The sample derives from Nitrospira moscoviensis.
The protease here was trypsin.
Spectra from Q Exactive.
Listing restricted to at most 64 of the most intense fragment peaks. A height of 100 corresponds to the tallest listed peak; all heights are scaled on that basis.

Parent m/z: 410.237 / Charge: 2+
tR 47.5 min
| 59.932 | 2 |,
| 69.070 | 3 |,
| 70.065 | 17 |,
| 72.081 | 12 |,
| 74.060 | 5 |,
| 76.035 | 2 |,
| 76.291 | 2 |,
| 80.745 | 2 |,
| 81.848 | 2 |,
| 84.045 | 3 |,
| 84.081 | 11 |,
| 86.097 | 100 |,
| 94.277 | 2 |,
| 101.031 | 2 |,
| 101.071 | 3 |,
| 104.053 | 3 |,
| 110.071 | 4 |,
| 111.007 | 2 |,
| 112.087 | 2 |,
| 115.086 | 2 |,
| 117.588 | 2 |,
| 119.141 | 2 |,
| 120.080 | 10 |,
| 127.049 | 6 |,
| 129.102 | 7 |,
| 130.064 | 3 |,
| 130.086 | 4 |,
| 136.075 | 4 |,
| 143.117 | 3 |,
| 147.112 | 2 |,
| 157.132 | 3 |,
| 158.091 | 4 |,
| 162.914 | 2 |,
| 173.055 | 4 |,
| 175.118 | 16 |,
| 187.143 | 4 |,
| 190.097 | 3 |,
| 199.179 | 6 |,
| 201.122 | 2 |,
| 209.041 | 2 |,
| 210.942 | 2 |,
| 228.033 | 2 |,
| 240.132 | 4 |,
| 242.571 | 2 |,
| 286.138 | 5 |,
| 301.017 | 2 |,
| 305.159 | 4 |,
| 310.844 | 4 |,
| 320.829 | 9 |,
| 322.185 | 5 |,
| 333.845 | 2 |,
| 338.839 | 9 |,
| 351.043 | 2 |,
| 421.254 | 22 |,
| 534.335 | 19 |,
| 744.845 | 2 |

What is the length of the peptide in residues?
Residues: 7.

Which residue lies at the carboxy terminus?
R, that is, arginine.

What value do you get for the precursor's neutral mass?
818.459 Da; that is (m/z − 1.00728) times 2.

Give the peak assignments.
y1 (175.118), y2 (322.185), y3 (421.254), y4 (534.335), b2 (173.055), b3 (286.138), y1-NH3 (158.091), y2-NH3 (305.159), imm V (72.081), imm L/I (86.097), imm R-NH3 (112.087), imm F (120.080)

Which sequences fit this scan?
GDIIVFR
Conf.: 98%

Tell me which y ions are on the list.
y1, y2, y3 and y4.

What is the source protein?
Signal peptidase I (lepB, A0A0K2GFH6), residues 123 to 129.

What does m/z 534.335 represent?
m/z 534.335 is due to y4, that is, the last 4 residues (IVFR), charge 1+.

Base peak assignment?
m/z 86.097 is identified as imm L/I, representing the immonium ion of leucine or isoleucine.